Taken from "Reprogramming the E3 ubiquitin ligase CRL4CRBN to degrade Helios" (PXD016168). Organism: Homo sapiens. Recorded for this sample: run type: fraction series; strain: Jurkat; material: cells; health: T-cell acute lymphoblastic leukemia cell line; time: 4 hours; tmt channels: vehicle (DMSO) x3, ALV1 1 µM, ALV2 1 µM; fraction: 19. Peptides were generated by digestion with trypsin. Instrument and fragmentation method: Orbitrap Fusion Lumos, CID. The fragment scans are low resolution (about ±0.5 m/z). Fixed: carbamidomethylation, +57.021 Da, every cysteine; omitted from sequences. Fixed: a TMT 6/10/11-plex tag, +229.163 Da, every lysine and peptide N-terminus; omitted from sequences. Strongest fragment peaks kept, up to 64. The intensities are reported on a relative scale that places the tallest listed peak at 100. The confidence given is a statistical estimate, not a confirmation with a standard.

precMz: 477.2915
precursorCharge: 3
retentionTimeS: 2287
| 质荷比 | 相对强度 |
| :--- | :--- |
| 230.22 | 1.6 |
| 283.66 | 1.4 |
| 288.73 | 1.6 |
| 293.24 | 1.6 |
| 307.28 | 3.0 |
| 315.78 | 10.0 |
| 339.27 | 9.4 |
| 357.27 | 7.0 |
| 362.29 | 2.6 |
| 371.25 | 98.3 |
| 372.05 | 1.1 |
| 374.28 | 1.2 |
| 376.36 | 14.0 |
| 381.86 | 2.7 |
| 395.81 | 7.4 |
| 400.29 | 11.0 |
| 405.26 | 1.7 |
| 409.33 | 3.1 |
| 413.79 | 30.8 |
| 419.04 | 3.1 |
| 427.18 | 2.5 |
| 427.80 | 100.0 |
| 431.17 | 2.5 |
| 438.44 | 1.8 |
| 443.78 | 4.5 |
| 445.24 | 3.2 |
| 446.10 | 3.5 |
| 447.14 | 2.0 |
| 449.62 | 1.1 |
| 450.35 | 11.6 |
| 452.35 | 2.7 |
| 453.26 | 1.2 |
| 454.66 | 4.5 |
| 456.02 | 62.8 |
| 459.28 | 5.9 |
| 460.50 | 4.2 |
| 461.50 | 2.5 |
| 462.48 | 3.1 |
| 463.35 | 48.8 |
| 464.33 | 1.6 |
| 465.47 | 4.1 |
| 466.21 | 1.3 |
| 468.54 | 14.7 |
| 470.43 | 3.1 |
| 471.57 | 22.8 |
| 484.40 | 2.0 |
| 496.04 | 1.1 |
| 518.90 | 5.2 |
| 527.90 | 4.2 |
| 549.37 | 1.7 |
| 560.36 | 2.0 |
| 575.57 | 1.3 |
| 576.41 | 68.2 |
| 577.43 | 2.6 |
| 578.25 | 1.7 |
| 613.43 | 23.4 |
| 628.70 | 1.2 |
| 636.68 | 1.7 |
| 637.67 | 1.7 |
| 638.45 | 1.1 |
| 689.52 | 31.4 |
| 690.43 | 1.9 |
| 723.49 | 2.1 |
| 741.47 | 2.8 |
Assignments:
376.36 → y1
463.35 → y2
576.41 → y3
689.52 → y4
409.33 → y5++
613.43 → b3
741.47 → b4
371.25 → b4++
427.80 → b5++
527.90 → b7++
400.29 → y5-H2O++
471.57 → precursor-H2O+++
464.33 → y2 M+1
577.43 → y3 M+1
690.43 → y4 M+1
Ranked matches:
- VM(+15.99)HQIISK - fairly high
Modified residues: oxidation on M2 | Formula: C58[13C]8H114N14[15N]2O16S | Calculated monoisotopic mass: 1428.8529 Da | Precursor mass error: -0.1 ppm | Matched intensity: 63% | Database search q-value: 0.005 | Organism: Homo sapiens | Observed mass: 1428.853 Da | Residues whose order the peaks leave open: V1-H3